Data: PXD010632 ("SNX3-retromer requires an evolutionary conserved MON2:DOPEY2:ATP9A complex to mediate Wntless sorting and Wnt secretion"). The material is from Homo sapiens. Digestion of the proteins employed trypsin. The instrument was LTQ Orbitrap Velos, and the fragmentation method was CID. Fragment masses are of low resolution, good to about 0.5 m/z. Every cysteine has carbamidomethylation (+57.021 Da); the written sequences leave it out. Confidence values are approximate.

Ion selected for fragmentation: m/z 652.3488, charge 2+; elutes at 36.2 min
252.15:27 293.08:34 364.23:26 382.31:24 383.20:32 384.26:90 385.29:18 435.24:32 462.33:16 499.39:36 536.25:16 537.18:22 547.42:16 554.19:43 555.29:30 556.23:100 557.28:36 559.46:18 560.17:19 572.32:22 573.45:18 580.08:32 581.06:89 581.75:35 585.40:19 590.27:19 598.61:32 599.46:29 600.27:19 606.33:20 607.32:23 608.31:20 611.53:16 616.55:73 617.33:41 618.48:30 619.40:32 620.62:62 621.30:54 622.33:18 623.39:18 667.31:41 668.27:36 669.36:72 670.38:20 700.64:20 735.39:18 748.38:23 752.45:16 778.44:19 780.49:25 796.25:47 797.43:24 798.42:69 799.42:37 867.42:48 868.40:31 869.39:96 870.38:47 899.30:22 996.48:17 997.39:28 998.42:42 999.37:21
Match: AAYEAELGDAR[+6.0201]K[+4.0251], very strong
Chemical formula: C49[13C]6H84[2H]4N16O20 | Precursor mass error: +1.3 ppm | Explained intensity: 35% | Bonds covered: 7 of 11 | Protein: Prelamin-A/C (LMNA, P02545) | Taxon: Homo sapiens
Peak identities: {"y3": 384.26, "y4": 499.39, "y5": 556.23, "y6": 669.36, "y7": 798.42, "y8": 869.39, "y9": 998.42, "b7": 748.38, "y7-H2O": 780.49, "b4 or y8++": 435.24, "y3 iso1": 385.29, "y5 iso1": 557.28, "y6 iso1": 670.38, "y7 iso1": 799.42, "y8 iso1": 870.38, "y9 iso1": 999.37}